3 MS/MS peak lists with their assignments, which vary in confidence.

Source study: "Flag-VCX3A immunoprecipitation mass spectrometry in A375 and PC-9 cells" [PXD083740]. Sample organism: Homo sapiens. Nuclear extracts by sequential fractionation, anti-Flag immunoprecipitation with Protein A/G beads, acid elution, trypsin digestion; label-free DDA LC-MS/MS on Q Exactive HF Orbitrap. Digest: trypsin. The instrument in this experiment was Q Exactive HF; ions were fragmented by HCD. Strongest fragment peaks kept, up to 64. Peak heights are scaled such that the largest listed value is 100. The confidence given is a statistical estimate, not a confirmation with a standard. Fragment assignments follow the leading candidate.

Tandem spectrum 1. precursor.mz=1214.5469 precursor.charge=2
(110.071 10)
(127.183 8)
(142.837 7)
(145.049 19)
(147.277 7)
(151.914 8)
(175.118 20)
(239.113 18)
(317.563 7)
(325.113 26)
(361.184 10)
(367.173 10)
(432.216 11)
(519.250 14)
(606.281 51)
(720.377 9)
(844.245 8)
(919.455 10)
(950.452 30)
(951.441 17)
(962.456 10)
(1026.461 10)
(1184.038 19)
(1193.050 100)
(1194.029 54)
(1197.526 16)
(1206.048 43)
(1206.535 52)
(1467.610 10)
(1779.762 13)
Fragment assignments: 175.118 = y1; 361.184 = y3; 432.216 = y4; 519.250 = y5; 606.281 = y6; 962.456 = y9; 239.113 = b2; 367.173 = b3; 1026.461 = b11; 1206.048 = prec-NH3(2+); 110.071 = Imm-H
Assignment: HTQTSSGGQAASSHEQ(+0.98)ARSSAGER
Posterior probability: 0.55
Other candidates: HTQTSSGGQ(+0.98)AASSHEQARSSAGER, probability 0.20; HTQ(+0.98)TSSGGQAASSHEQARSSAGER, probability 0.05; HTQTSSGGQAASSHEQARSSAGER at M+1, probability 0.05
Either deamidation, or the instrument picked a heavier isotope.

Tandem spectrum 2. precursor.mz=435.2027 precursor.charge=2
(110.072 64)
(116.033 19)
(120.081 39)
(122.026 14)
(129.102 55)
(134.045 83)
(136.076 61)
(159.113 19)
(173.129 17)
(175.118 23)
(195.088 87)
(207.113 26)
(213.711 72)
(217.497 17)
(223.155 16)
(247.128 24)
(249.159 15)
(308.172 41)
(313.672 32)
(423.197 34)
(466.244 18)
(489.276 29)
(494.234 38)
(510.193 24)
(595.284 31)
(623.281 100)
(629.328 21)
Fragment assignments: 134.045 = y1; 247.128 = y2; 195.088 = b2; 308.172 = b3; 423.197 = b4; 494.234 = b5; 623.281 = b6; 116.033 = y1-H2O; 466.244 = a5; 595.284 = a6; 110.072 = Imm-H
Assignment: GHLDAELD
Posterior probability: 0.99
Calculated mass: 868.3927 Da

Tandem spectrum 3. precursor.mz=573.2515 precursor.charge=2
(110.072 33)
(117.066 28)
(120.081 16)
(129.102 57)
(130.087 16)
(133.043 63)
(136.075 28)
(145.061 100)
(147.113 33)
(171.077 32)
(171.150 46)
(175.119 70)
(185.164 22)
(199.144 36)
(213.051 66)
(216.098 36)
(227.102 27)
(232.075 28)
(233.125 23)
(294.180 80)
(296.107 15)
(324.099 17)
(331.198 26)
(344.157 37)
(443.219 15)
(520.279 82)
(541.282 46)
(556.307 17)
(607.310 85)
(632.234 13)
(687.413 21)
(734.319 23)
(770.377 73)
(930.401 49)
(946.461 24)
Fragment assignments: 147.113 = y1; 294.180 = y2; 520.279 = y4; 607.310 = y5; 770.377 = y6; 930.401 = y7; 145.061 = b2; 216.098 = b3; 129.102 = y1-H2O; 130.087 = y1-NH3; 117.066 = a2; 227.102 = internal PE; 232.075 = internal AC(+57.02); 296.107 = internal C(+57.02)Y-CO; 324.099 = internal C(+57.02)Y; 120.081 = Imm-F; 133.043 = Imm-C(cam); 136.075 = Imm-Y
Assignment: SGAC(+57.02)YSPEFK
Posterior probability: 0.99
Calculated mass: 1144.4859 Da